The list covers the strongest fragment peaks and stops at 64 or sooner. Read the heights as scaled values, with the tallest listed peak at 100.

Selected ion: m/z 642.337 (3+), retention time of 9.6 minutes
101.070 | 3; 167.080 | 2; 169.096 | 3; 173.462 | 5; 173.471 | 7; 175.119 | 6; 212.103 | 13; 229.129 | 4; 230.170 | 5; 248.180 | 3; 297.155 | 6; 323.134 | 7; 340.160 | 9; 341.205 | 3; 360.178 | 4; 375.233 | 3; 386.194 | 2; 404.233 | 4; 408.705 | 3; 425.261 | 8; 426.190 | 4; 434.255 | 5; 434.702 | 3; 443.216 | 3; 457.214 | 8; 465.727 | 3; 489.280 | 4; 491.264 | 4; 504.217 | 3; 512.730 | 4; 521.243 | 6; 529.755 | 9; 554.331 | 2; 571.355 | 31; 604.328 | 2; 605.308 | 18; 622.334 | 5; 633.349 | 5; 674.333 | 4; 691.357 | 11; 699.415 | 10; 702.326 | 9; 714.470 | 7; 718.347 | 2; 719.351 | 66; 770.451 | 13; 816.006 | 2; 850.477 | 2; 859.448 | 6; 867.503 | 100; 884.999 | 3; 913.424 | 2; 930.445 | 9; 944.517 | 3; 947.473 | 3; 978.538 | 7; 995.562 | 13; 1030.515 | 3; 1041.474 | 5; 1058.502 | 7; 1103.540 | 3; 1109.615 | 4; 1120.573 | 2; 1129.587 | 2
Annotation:
175.119,y1 +R
375.233,y3 +TV
571.355,y5 +PV
699.415,y6 +Q
770.451,y7 +A
867.503,y8 +P
434.255,y8(2+)
995.562,y9 +Q
1109.615,y10 +N
404.233,b2 +[+229.1629]-SS
491.264,b3 +S
605.308,b4 +N
719.351,b5 +N
930.445,b7 +PN
1058.502,b8 +Q
554.331,y5-NH3
341.205,y6-H2O(2+)
850.477,y8-NH3
978.538,y9-NH3
489.280,y9-H2O(2+)
702.326,b5-NH3
913.424,b7-NH3
1041.474,b8-NH3
691.357,a5
1030.515,a8
169.096,internal PA
212.103,internal NP
297.155,internal QPA
340.160,internal PNQ
101.070,imm(Q)
230.170,tag ion
ID: [+229.1629]-SSSNNPNQPAQPVTVR - firm
PTMs: a TMT 6/10/11-plex tag on the N-terminus; Molecular formula: C77[13C]4H134N25[15N]O28; Bond coverage: 12 of 15; Taxon: Chaetomium thermophilum

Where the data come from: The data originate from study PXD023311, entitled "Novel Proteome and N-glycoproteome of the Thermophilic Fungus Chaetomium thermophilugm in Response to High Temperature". The sample was sourced from Thermochaetoides thermophila. Sample conditions: strain: CGMCC 3.17990; material: mycelium; medium: CCM medium; time: 3 days growth; temperature: 30, 50 and 55 °C mixed in one TMT set; fraction: 5. The proteins underwent trypsin digestion. Setup: Q Exactive Plus, HCD.